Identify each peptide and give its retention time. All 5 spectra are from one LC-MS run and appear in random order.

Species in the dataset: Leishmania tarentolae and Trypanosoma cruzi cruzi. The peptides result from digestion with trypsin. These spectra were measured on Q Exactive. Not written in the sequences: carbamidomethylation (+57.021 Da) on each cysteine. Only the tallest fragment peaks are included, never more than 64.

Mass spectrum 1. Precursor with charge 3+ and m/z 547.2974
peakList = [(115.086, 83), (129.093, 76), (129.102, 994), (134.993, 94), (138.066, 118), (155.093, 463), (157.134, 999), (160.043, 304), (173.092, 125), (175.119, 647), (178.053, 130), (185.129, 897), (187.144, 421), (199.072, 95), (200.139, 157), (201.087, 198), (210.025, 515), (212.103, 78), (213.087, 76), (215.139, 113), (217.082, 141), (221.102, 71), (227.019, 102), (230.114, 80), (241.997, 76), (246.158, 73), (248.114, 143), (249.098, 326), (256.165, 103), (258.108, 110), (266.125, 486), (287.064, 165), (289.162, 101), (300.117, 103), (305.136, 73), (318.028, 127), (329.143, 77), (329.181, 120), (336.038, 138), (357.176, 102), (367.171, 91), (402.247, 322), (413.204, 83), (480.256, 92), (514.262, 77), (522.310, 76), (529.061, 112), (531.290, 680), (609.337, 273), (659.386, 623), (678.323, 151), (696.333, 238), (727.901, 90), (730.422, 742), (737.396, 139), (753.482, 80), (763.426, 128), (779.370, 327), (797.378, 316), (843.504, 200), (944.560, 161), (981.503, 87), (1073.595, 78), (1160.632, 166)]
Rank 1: HQTLSETLAKELNR (0.99)
Peak annotations: 157.13 -> internal-LA-28, 175.12 -> y1, 185.13 -> internal-LA, 187.14 -> internal-TL-28, 199.07 -> internal-SE-18, 200.14 -> internal-AK, 212.10 -> internal-QT-18, 215.14 -> internal-TL, 217.08 -> internal-SE, 230.11 -> internal-QT, 248.11 -> b2-18, 249.10 -> b2-17, 266.13 -> b2, 289.16 -> y2, 329.18 -> internal-AKE, 357.18 -> internal-ELN, 367.17 -> b3, 402.25 -> y3, 480.26 -> b4, 514.26 -> y4-17, 531.29 -> y4, 659.39 -> y5, 678.32 -> b6-18, 696.33 -> b6, 730.42 -> y6, 779.37 -> b7-18, 797.38 -> b7, 843.50 -> y7, 944.56 -> y8, 981.50 -> b9, 1073.60 -> y9, 1160.63 -> y10
Elution time: 92.7 minutes

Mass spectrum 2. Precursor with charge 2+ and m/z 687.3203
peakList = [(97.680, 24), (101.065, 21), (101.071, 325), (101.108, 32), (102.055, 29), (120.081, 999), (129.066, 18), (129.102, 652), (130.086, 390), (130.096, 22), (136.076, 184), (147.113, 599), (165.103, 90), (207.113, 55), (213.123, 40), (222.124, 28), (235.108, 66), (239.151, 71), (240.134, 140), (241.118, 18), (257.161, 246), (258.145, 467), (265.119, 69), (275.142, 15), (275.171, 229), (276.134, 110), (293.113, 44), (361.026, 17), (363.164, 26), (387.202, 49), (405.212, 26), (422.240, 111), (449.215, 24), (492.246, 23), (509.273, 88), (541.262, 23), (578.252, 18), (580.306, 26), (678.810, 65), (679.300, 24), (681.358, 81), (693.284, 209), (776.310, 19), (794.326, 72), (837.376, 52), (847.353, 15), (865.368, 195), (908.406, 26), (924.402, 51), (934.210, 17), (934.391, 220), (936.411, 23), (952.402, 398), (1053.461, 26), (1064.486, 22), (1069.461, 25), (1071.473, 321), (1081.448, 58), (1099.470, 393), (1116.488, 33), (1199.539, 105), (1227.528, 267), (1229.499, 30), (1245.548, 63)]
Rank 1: YEREDTASFQK (0.99)
Peak annotations: 101.07 -> immonium Q, 101.11 -> immonium K, 102.06 -> immonium E, 120.08 -> immonium F, 129.10 -> y1-18, 130.09 -> y1-17, 136.08 -> immonium Y, 147.11 -> y1, 207.11 -> internal-SF-28, 235.11 -> internal-SF, 257.16 -> y2-18, 258.15 -> y2-17, 265.12 -> a2, 275.17 -> y2, 276.13 -> internal-FQ, 293.11 -> b2, 363.16 -> internal-SFQ, 405.21 -> y3-17, 422.24 -> y3, 449.22 -> b3, 492.25 -> y4-17, 509.27 -> y4, 541.26 -> y9^2, 578.25 -> b4, 580.31 -> y5, 678.81 -> prec-17^2, 681.36 -> y6, 693.28 -> b5, 794.33 -> b6, 837.38 -> a7, 847.35 -> b7-18, 865.37 -> b7, 908.41 -> y8-17, 924.40 -> a8, 934.39 -> b8-18, 952.40 -> b8, 1071.47 -> a9, 1099.47 -> b9, 1199.54 -> a10, 1227.53 -> b10
Elution time: 41.4 minutes

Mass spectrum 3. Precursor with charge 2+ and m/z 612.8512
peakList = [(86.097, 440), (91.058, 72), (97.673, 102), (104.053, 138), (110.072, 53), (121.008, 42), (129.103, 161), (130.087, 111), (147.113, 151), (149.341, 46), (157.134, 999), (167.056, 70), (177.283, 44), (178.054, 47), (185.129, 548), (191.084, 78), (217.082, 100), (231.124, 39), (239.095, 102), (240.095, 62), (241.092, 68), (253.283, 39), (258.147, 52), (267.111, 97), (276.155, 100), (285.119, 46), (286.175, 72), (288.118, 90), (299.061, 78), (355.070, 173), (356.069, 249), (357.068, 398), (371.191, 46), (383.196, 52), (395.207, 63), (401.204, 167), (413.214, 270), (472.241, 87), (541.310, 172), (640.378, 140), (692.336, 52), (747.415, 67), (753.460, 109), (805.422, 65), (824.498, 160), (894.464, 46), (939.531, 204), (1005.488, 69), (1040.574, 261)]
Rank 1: ALTDALVKHEK (0.99)
Peak annotations: 86.10 -> immonium L/I, 110.07 -> immonium H, 129.10 -> y1-18, 130.09 -> y1-17, 147.11 -> y1, 157.13 -> a2, 185.13 -> b2, 217.08 -> internal-TD, 258.15 -> y2-18, 267.11 -> internal-HE, 276.16 -> y2, 286.18 -> b3, 288.12 -> internal-TDA, 383.20 -> b4-18, 395.21 -> y3-18, 401.20 -> b4, 413.21 -> y3, 472.24 -> b5, 541.31 -> y4, 640.38 -> y5, 753.46 -> y6, 824.50 -> y7, 939.53 -> y8, 1040.57 -> y9
Elution time: 53.0 minutes

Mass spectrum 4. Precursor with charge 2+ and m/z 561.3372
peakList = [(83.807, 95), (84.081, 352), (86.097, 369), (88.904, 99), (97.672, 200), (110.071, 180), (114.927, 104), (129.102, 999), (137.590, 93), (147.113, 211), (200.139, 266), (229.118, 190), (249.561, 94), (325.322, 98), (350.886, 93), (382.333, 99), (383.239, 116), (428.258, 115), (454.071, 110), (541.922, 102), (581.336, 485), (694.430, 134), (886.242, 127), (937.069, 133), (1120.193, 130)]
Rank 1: LDAKLPTHVK (0.99)
Peak annotations: 84.08 -> immonium K-17, 86.10 -> immonium L/I, 110.07 -> immonium H, 129.10 -> y1-18, 147.11 -> y1, 229.12 -> b2, 383.24 -> y3, 428.26 -> b4, 581.34 -> y5, 694.43 -> y6
Elution time: 45.1 minutes

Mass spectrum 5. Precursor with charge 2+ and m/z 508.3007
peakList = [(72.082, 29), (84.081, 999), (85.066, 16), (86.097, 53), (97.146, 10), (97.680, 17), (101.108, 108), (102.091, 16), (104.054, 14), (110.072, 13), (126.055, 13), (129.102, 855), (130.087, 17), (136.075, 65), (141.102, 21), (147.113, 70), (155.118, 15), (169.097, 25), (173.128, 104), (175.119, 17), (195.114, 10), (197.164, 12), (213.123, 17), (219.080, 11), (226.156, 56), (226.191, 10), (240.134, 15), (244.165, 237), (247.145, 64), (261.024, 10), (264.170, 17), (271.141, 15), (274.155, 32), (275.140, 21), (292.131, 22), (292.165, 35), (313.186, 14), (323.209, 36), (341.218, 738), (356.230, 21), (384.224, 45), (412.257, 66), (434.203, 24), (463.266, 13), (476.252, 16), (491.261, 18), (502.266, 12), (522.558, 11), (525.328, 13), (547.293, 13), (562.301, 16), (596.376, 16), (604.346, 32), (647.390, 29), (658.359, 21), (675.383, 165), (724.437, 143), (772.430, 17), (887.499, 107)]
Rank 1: KYGAALAPPK (0.99)
Peak annotations: 84.08 -> immonium K-17, 86.10 -> immonium L/I, 101.11 -> a1, 129.10 -> y1-18, 130.09 -> y1-17, 136.08 -> immonium Y, 141.10 -> internal-AP-28, 147.11 -> y1, 169.10 -> internal-AP, 195.11 -> internal-PP, 226.16 -> y2-18, 244.17 -> y2, 264.17 -> a2, 274.16 -> b2-18, 275.14 -> b2-17, 292.13 -> internal-YGA, 292.17 -> b2, 313.19 -> internal-GAAL, 323.21 -> y3-18, 341.22 -> y3, 412.26 -> y4, 463.27 -> a5, 491.26 -> b5, 596.38 -> y6, 604.35 -> b6, 647.39 -> a7, 658.36 -> b7-17, 675.38 -> b7, 724.44 -> y8, 772.43 -> b8, 887.50 -> y9
Elution time: 43.6 minutes